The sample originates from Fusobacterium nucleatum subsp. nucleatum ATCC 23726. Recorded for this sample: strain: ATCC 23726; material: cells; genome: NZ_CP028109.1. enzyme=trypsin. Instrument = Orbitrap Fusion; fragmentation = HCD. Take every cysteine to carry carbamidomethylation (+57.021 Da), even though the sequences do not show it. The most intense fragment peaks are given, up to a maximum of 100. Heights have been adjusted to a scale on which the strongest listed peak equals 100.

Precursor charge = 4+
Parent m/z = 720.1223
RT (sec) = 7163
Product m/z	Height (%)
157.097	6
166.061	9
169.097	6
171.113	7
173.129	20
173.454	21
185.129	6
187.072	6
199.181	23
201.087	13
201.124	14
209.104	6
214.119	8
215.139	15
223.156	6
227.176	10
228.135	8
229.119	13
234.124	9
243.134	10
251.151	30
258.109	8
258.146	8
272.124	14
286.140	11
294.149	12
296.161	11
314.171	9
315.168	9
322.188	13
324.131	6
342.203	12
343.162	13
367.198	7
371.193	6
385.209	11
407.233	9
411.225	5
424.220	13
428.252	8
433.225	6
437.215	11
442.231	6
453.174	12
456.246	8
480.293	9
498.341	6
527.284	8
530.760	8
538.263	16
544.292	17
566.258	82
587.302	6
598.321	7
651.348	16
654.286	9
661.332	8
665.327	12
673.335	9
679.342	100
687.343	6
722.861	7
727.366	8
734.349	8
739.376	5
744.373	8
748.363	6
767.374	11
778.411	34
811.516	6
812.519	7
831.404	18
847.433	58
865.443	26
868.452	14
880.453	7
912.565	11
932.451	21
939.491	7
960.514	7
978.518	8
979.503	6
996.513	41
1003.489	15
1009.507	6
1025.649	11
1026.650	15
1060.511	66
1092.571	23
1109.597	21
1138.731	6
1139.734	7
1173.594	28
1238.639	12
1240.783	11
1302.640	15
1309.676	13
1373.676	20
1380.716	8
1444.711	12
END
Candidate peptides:
1) IHADEIVSLGGVELAAELGATSAEHLM(+15.99)K (prob. 50%)
2) IHADEIVSLGGVELAAEIGATSAEHLM(+15.99)K (prob. 50%)
Peak labels, assuming the first: GV internal 157.10, LG internal 171.11, SL-CO internal 173.13, LA internal 185.13, AD internal 187.07, AE internal 201.09, SL internal 201.12, HA internal 209.10, GGV internal 214.12, EI-CO internal 215.14, a2 223.16, LGG internal 228.14, VE internal 229.12, EI internal 243.13, b2 251.15, SLG internal 258.15, AAE internal 272.12, GVE internal 286.14, y2 294.15, ELA-H2O internal 296.16, ELA internal 314.17, SLGG internal 315.17, b3 322.19, HAD internal 324.13, EIV internal 342.20, GGVE internal 343.16, AELG internal 371.19, ELAA internal 385.21, y3 407.23, b8-H2O^2 424.22, b8^2 433.23, b4 437.22, HADE internal 453.17, y4-CH4SO 480.29, y10^2 530.76, a5 538.26, y4 544.29, b5 566.26, y11^2 587.30, a6 651.35, b6-H2O 661.33, y5 673.34, b6 679.34, y13^2 687.34, y14^2 722.86, y6 744.37, b7 778.41, y7 831.40, b8-H2O 847.43, b8 865.44, y8-CH4SO 868.45, y8 932.45, y9-CH4SO 939.49, b9-H2O 960.51, y10-CH4SO 996.51, y9 1003.49, y10 1060.51, b11 1092.57, y11-CH4SO 1109.60, y11 1173.59, y12-CH4SO 1238.64, y12 1302.64, y13-CH4SO 1309.68, y13 1373.68, y14-CH4SO 1380.72, y14 1444.71